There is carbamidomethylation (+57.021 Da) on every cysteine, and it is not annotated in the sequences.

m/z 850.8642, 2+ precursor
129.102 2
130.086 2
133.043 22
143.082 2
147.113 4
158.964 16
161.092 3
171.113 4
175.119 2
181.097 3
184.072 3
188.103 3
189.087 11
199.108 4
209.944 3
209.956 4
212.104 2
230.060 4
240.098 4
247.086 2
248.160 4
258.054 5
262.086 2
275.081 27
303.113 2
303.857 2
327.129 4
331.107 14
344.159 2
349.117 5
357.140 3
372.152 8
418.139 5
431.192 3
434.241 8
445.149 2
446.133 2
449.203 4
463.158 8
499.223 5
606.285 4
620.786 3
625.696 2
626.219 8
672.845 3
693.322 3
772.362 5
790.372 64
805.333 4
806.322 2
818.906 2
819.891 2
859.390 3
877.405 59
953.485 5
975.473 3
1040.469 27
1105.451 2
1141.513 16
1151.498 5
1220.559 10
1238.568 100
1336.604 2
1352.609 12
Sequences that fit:
1. STCNPTYSPSGDWTK (prob. 99%)
Matched intensity: 79%
Backbone bonds with an ion: 12 of 14
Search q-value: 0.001
Protein match: Cupredoxin (NCAV_1650, A0A2K5AT37)
Species: Candidatus Nitrosocaldus
Annotated peaks:
- y1-H2O, 129.102
- y1-NH3, 130.086
- immonium C(cam), 133.043
- y1, 147.113
- a2, 161.092
- PT-CO internal, 171.113
- PT-H2O internal, 181.097
- b2, 189.087
- PT internal, 199.108
- NP internal, 212.104
- CN-CO internal, 247.086
- y2, 248.160
- TC internal, 262.086
- CN internal, 275.081
- b3-H2O, 331.107
- b3, 349.117
- PSGD internal, 357.140
- y3, 434.241
- b4-H2O, 445.149
- b4-NH3, 446.133
- PTYS internal, 449.203
- b4, 463.158
- y5, 606.285
- y6, 693.322
- y7-H2O, 772.362
- y7, 790.372
- y8-H2O, 859.390
- y8, 877.405
- y9, 1040.469
- y10, 1141.513
- y11-H2O, 1220.559
- y11, 1238.568
- y12, 1352.609

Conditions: The sample originates from Candidatus Nitrosocaldus cavascurensis. Sample details: material: cell membrane fraction; medium: freshwater medium with 1 mM ammonium chloride and 1 mM pyruvate; setting: bioreactor batch culture at 68 °C, pH 7.0; extract: n-dodecyl-beta-D-maltoside solubilized membrane proteins, blue-native PAGE gel bands. Protease: trypsin. The experiment used Q Exactive HF as its mass spectrometer. Fragments with a clear isotope pattern were recalculated as singly charged ions.